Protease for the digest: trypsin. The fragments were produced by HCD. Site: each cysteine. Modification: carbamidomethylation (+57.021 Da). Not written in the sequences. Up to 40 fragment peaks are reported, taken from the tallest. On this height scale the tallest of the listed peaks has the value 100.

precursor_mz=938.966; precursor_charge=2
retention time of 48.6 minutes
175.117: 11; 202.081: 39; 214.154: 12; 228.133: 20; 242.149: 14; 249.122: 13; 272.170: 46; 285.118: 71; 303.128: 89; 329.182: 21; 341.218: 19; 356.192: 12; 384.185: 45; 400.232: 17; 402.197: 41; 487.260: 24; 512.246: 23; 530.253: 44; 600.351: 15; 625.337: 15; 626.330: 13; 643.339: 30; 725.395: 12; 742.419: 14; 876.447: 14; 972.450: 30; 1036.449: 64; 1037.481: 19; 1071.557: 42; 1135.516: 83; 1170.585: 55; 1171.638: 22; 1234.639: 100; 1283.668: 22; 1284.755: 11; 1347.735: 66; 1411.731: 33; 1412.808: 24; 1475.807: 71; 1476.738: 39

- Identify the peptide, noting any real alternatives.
  SNTVQIVVCEM[Oxidation]LSQPR
Match probability: 99%

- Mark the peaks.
  m/z 175.117: y1
m/z 202.081: b2
m/z 214.154: internal QI-CO
m/z 228.133: internal VQ
m/z 242.149: internal QI
m/z 272.170: y2
m/z 285.118: b3-H2O
m/z 303.128: b3
m/z 329.182: internal TVQ
m/z 341.218: internal VQI
m/z 384.185: b4-H2O
m/z 400.232: y3
m/z 402.197: b4
m/z 487.260: y4
m/z 512.246: b5-H2O
m/z 530.253: b5
m/z 600.351: y5
m/z 625.337: b6-H2O
m/z 643.339: b6
m/z 972.450: y8-CH4SO
m/z 1036.449: y8
m/z 1135.516: y9
m/z 1170.585: y10-CH4SO
m/z 1283.668: y11-CH4SO
m/z 1411.731: y12-CH4SO

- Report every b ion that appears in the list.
  b2, b3, b4, b5 and b6.

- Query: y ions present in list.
  y1, y2, y3, y4, y5, y8 and y9.

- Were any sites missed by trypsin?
  No missed cleavages.

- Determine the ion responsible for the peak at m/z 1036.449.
  That peak, m/z 1036.449, is y8: the last 8 residues (CEMLSQPR), charge 1+.